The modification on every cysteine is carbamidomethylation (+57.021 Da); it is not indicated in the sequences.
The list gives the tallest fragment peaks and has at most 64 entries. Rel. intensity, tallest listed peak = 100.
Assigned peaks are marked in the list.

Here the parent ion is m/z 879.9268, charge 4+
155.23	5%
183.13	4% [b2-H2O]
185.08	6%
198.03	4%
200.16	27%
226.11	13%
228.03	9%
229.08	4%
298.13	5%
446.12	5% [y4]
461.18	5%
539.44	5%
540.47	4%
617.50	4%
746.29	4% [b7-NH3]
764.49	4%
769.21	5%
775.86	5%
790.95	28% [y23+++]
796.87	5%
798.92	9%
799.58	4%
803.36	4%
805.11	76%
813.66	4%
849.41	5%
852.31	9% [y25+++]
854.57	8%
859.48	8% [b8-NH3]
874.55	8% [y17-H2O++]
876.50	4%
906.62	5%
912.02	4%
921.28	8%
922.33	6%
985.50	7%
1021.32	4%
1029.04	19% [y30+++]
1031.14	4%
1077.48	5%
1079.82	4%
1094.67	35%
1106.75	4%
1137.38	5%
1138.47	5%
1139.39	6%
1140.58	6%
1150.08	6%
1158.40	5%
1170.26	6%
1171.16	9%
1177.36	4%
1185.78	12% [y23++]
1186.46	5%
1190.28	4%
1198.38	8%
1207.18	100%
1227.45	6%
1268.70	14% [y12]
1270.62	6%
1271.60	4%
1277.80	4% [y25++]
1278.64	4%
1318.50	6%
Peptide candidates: {"LSTMQDSLSPSPPVSSHPLDGDGHVSLETVSPDK": "90%"}
Molecular formula: C149H238N40O56S
Monoisotopic mass: 3515.6726 Da
Precursor mass error: +1.6 ppm
Intensity explained: 19%
Backbone bonds with an ion: 5 of 33
Source protein: Huntingtin (HTT, P42858)
Organism: Homo sapiens
Neutral mass: 3515.678 Da
Stretches of unproven order: L1-M4, Q5-S9, P10-S11, P12-D22, G23-V30, S31-K34

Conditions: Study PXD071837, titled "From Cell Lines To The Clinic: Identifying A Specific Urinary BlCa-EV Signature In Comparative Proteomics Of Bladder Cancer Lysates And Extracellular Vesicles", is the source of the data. Species of origin: Homo sapiens. Cleavage enzyme: trypsin. The peptide ions were fragmented by HCD; the mass spectrometer was Orbitrap Eclipse. Fragment masses are of low resolution, good to about 0.5 m/z.